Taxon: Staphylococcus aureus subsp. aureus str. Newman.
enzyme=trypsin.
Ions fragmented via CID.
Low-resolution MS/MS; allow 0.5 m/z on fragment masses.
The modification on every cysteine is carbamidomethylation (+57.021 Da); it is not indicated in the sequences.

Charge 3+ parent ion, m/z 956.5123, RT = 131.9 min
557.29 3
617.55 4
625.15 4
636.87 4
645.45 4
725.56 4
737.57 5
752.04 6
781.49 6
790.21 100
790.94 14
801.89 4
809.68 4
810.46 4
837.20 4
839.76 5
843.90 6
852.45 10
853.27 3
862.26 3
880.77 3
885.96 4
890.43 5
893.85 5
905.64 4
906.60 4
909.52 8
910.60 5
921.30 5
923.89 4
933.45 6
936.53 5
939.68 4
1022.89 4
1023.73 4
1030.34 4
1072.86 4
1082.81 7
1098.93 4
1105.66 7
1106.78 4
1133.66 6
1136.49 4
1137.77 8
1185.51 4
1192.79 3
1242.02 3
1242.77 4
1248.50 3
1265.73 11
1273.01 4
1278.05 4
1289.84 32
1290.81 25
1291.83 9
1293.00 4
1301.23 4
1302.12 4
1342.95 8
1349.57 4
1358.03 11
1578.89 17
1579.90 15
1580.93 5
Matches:
1) AISLCQK(+8)PNLGVPSEQDINDVIEAIK(+8) | probable
Modifications: a heavy SILAC label on K7 and a heavy SILAC label on K26
Chemical formula: C111[13C]12H207N29[15N]4O42S
Calculated monoisotopic mass: 2866.5081 Da
Precursor error: +2.4 ppm
Share of listed intensity explained: 48%
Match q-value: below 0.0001
Species: Staphylococcus aureus
Order not shown by the fragments: A1-P8, N9-L10, G11-V12, P13-S14, D17-I18, N19-K26
Annotated peaks:
557.29 3 ?
617.55 4 ?
625.15 4 ?
636.87 4 ?
645.45 4 ?
725.56 4 ?
737.57 5 b(14)++
752.04 6 ?
781.49 6 ?
790.21 100 y(14)++
790.94 14 ?
801.89 4 ?
809.68 4 ?
810.46 4 ?
837.20 4 ?
839.76 5 ?
843.90 6 ?
852.45 10 ?
853.27 3 ?
862.26 3 ?
880.77 3 ?
885.96 4 ?
890.43 5 ?
893.85 5 ?
905.64 4 ?
906.60 4 b(8)
909.52 8 y(8)
910.60 5 y(8) isotope
921.30 5 ?
923.89 4 ?
933.45 6 ?
936.53 5 ?
939.68 4 ?
1022.89 4 ?
1023.73 4 ?
1030.34 4 ?
1072.86 4 ?
1082.81 7 ?
1098.93 4 ?
1105.66 7 ?
1106.78 4 ?
1133.66 6 b(10)
1136.49 4 ?
1137.77 8 y(10)
1185.51 4 ?
1192.79 3 ?
1242.02 3 ?
1242.77 4 ?
1248.50 3 ?
1265.73 11 y(11)
1273.01 4 ?
1278.05 4 ?
1289.84 32 b(12)
1290.81 25 b(12) isotope
1291.83 9 ?
1293.00 4 ?
1301.23 4 ?
1302.12 4 ?
1342.95 8 ?
1349.57 4 ?
1358.03 11 ?
1578.89 17 y(14)
1579.90 15 y(14) isotope
1580.93 5 ?